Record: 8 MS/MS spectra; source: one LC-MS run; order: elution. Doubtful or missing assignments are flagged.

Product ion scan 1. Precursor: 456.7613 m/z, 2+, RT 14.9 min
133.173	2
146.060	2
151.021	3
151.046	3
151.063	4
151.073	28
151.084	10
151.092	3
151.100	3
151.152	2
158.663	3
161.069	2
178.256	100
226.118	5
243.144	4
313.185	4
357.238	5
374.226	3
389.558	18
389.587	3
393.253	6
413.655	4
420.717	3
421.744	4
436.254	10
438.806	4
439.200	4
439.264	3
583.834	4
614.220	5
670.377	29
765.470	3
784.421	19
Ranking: unidentified

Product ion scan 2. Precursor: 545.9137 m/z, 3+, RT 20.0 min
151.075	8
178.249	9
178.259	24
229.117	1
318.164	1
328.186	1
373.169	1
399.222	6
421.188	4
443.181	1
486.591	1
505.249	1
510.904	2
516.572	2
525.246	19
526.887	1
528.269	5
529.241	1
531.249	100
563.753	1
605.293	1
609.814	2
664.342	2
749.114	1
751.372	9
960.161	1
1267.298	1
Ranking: none found

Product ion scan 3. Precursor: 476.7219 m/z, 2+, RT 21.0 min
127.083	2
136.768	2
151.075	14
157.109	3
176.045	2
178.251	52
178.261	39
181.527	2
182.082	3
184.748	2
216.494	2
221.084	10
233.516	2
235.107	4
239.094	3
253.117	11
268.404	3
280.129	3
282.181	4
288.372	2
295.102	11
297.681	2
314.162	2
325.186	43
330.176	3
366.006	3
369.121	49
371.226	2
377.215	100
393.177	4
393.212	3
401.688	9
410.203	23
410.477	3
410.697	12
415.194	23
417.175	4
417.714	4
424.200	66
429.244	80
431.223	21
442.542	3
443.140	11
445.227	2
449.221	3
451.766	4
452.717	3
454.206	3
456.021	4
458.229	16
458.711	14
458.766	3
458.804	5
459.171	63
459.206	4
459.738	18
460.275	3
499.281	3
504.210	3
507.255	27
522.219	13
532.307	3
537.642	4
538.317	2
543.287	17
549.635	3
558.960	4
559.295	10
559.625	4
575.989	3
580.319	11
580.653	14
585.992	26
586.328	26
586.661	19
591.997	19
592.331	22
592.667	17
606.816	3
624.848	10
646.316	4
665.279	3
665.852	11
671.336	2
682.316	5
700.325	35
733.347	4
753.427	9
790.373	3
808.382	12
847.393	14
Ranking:
- SGGKTPGDFS (prob. 85%)
Mods: none; Precursor mass error: -0.6 ppm; Intensity explained: 19%; Stretches of unproven order: S1-G2, G3-K4, P6-D8
Fragment assignments: 253.117 y2, 522.219 y5, 808.382 y8, 330.176 b4, 431.223 b5, 700.325 b8, 847.393 b9, 424.200 b9++, 235.107 y2-H2O, 504.210 y5-H2O, 733.347 y7-H2O, 790.373 y8-H2O, 682.316 b8-H2O, 415.194 b9-H2O++

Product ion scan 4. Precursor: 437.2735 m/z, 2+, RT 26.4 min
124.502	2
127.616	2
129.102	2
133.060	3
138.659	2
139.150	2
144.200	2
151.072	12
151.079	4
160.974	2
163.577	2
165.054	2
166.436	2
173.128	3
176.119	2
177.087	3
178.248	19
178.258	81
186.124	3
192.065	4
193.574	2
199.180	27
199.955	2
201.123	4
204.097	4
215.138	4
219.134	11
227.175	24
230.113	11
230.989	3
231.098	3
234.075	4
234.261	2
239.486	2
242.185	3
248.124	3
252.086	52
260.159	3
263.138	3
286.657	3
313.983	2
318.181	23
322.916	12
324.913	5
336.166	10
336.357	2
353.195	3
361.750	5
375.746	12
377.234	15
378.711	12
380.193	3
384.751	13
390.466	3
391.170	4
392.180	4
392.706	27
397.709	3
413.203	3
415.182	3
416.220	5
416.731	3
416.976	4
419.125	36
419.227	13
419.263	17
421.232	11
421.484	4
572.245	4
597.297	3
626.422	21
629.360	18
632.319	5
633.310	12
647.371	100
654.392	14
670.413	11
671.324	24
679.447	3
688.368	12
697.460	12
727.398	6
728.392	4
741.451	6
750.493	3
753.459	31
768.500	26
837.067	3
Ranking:
- LITKAVAAS (prob. 70%)
Fragment assignments: 177.087 y2, 248.124 y3, 647.371 y7, 227.175 b2, 626.422 b6, 697.460 b7, 768.500 b8, 384.751 b8++, 230.113 y3-H2O, 629.360 y7-H2O, 679.447 b7-H2O, 750.493 b8-H2O, 375.746 b8-H2O++, 199.180 a2

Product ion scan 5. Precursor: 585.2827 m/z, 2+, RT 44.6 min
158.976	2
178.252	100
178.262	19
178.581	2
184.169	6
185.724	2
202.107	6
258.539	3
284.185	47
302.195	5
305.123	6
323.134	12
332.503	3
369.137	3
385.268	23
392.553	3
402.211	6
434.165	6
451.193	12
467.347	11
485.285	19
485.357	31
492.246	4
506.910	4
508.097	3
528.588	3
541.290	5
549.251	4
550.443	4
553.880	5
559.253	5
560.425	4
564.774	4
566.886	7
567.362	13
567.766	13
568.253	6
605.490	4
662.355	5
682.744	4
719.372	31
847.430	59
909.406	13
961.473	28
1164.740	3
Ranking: no confident match

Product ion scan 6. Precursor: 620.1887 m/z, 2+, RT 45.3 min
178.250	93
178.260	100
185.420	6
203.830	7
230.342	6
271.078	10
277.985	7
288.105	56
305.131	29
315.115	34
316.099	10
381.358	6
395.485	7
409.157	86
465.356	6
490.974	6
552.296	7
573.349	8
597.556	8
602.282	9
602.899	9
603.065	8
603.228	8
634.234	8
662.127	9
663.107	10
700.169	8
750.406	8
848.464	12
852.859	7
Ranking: none found

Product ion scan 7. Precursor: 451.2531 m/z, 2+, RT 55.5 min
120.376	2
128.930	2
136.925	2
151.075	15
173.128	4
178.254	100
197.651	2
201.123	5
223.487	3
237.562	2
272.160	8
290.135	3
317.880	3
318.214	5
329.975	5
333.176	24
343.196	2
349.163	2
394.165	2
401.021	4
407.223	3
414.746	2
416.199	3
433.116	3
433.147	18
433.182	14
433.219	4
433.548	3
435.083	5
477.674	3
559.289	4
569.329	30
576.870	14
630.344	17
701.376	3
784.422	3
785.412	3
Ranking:
- TVAVTPSNL (prob. 25%)
- SLAPVTAATA (prob. 20%)
- LSASLPDTV-[Amidated] (prob. 10%)
The evidence is split between these peptides.
Fragment assignments for the leading candidate: 333.176 y3, 630.344 y6, 701.376 y7, 201.123 b2, 272.160 b3, 569.329 b6, 173.128 a2

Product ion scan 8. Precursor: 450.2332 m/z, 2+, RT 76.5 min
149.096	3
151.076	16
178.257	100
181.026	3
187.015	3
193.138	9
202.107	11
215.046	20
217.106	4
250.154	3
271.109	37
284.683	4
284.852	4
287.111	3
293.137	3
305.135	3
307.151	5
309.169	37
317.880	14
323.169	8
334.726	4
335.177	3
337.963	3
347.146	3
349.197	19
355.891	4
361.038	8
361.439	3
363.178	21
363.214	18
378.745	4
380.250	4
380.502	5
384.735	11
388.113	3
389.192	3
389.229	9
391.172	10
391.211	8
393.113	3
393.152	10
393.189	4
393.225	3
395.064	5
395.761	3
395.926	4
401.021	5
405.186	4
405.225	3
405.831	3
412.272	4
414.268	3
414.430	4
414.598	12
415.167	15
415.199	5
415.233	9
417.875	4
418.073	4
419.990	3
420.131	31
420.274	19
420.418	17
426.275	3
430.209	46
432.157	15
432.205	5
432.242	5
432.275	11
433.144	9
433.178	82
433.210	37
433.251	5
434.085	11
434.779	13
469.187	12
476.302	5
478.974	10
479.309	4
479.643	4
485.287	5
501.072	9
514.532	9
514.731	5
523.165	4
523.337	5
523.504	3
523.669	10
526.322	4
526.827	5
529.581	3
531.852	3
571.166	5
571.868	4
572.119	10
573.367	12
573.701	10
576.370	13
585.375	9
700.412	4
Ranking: none found

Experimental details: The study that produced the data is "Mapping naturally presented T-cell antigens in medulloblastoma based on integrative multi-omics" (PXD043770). Organism of origin: Homo sapiens. Experimental condition: material: brain tumor tissue; clinical group: medulloblastoma; extract: HLA class I immunoprecipitation (W6/32). Keep in mind that nobody digested this sample with a protease before measuring it. Acquisition: CID on Orbitrap Fusion Lumos.